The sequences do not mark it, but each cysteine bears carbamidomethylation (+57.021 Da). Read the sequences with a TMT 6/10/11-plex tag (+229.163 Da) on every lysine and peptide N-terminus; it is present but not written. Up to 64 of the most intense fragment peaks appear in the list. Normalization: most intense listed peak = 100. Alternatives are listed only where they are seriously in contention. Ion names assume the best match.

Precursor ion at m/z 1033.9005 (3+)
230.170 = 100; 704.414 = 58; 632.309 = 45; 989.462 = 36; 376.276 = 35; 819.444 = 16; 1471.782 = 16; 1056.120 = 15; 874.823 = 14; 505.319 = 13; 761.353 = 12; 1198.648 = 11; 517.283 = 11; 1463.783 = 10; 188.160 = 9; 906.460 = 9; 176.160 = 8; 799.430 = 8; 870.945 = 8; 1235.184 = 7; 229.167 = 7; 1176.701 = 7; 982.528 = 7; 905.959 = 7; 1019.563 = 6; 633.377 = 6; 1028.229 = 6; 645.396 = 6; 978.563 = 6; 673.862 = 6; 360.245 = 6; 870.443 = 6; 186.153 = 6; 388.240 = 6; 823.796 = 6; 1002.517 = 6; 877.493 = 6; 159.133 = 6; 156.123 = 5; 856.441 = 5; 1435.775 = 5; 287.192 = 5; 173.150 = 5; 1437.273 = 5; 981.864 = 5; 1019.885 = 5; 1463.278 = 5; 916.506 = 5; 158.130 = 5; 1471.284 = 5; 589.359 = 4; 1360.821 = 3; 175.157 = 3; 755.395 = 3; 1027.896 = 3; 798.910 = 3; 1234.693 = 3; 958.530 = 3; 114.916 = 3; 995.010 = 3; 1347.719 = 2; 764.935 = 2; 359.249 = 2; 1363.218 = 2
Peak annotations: 376.276 (y1 +K) | 505.319 (y2 +E) | 633.377 (y3 +Q) | 704.414 (y4 +A) | 819.444 (y5 +D) | 1176.701 (y6 +K) | 645.396 (y7++ +L) | 1360.821 (y8 +A) | 877.493 (y11++ +YSE(+14.02)) | 1056.120 (y12++ +K) | 1234.693 (y15++ +ELD) | 287.192 (b1 +G) | 388.240 (b2 +T) | 517.283 (b3 +E) | 632.309 (b4 +D) | 761.353 (b5 +E) | 989.462 (b7 +LD) | 673.862 (b8++ +K) | 755.395 (b9++ +Y) | 798.910 (b10++ +S) | 870.443 (b11++ +E(+14.02)) | 905.959 (b12++ +A) | 1198.648 (b15++ +LKD) | 359.249 (y1-NH3) | 1347.719 (y17-H2O++) | 360.245 (a2) | 1027.896 (precursor-H2O+++) | 1028.229 (precursor-NH3+++) | 230.170 (cleaved tag) | 870.945 (b11++ 13C) | 906.460 (b12++ 13C)
Top hit: GTEDELDKYSE(+14.02)ALKDAQEK (prob. 90%)
Elemental formula: C124[13C]16H227N27[15N]4O46 | Monoisotopic mass: 3098.6795 Da | Mass error: +0.1 ppm | Share of listed intensity explained: 70% | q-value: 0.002 | Observed mass: 3098.680 Da | Stretches of unproven order: L6-D7

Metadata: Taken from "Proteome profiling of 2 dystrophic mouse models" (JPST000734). Sample organism: Mus musculus. Recorded for this sample: strain: C57BL/6 background; material: tibialis anterior muscle; health: mixed: healthy and Duchenne muscular dystrophy models; multiplexed genotypes: wild type, mdx, mdx52 (3 mice each); fraction: IEF fraction 37. Cleaved with trypsin. Fragmentation: HCD; instrument: Q Exactive.